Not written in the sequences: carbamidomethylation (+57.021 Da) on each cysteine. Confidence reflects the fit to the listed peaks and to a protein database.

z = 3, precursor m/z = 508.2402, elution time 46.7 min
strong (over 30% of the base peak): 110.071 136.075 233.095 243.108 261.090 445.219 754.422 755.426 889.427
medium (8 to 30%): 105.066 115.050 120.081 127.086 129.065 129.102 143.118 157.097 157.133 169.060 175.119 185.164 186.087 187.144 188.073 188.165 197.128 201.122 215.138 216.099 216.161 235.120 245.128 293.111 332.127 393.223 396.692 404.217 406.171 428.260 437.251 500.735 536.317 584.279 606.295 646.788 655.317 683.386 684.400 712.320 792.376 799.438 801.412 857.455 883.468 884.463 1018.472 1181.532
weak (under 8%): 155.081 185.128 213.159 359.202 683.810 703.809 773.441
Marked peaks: y1 +R 175.119, y3 +FA 393.223, y5 +FD 655.317, y6 +H 792.376, y6 2+ 396.692, y7 +P 889.427, y7 2+ 445.219, y8 +E 1018.472, y9 +Y 1181.532, y11 2+ +GQ 683.810, y12 2+ +G 712.320, b2 +VG 157.097, y8-H2O 2+ 500.735, y10-NH3 2+ 646.788, y12-NH3 2+ 703.809, a2 129.102, int GG 115.050, int GQ 186.087, int PH 235.120, int GGQ 243.108, int YE 293.111, int GGQY 406.171, Imm-H 110.071, Imm-F 120.081, Imm-Y 136.075
Candidates:
* VGGQYEPHFDFAR | almost certain, 99%
Mods: none
Formula: C70H95N19O20
Monoisotopic mass: 1521.7001 Da
Precursor mass error: -0.9 ppm
Share of listed intensity explained: 50%
Bond coverage: 9 of 12
Source protein: Prolyl 4-hydroxylase subunit alpha-1 (P4HA1, P13674)
Location: 422-434
Neutral mass: 1521.699 Da

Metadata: The sample analysed here came from Homo sapiens. The fragments were produced by HCD.